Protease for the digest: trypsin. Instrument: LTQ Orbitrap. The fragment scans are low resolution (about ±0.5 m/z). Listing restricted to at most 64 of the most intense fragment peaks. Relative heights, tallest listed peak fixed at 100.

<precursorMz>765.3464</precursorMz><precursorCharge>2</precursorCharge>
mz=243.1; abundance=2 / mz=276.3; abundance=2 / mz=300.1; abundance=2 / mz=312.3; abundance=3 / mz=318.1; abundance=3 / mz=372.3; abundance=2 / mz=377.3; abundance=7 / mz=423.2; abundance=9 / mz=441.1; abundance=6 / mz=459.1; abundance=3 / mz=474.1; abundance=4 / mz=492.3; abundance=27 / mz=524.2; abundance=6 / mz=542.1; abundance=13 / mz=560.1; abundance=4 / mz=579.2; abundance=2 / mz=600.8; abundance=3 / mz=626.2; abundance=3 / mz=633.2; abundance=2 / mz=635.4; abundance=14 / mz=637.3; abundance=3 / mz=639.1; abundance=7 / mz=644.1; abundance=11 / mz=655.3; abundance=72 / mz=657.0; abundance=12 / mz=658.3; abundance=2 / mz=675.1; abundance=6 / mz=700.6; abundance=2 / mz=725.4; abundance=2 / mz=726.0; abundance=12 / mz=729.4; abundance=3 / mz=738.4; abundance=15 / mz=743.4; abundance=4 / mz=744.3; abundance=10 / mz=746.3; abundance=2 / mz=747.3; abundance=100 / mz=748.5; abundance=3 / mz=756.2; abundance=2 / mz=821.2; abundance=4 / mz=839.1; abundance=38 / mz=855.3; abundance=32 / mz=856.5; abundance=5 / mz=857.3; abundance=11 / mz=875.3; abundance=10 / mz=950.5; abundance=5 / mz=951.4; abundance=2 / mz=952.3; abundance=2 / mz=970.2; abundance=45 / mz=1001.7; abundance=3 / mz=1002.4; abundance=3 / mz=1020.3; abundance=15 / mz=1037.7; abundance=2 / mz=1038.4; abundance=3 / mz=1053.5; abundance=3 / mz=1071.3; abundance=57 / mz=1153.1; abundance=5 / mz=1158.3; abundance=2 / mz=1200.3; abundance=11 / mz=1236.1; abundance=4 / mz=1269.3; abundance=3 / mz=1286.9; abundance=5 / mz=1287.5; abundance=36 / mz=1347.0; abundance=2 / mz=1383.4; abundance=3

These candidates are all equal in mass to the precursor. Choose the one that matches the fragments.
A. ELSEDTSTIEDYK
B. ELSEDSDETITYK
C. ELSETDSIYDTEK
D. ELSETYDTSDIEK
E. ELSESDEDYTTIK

(C)

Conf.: firm
Identified fragments: 243.1 = b2, 377.3 = y3, 441.1 = b4-18, 459.1 = b4, 474.1 = y4-18, 492.3 = y4, 542.1 = b5-18, 560.1 = b5, 600.8 = y10^2, 635.4 = y11-18^2, 637.3 = y5-18, 644.1 = y11^2, 655.3 = y5, 657.0 = b6-18, 675.1 = b6, 744.3 = b7-18, 855.3 = y7, 857.3 = b8-18, 875.3 = b8, 952.3 = y8-18, 970.2 = y8, 1020.3 = b9-18, 1038.4 = b9, 1053.5 = y9-18, 1071.3 = y9, 1200.3 = y10, 1287.5 = y11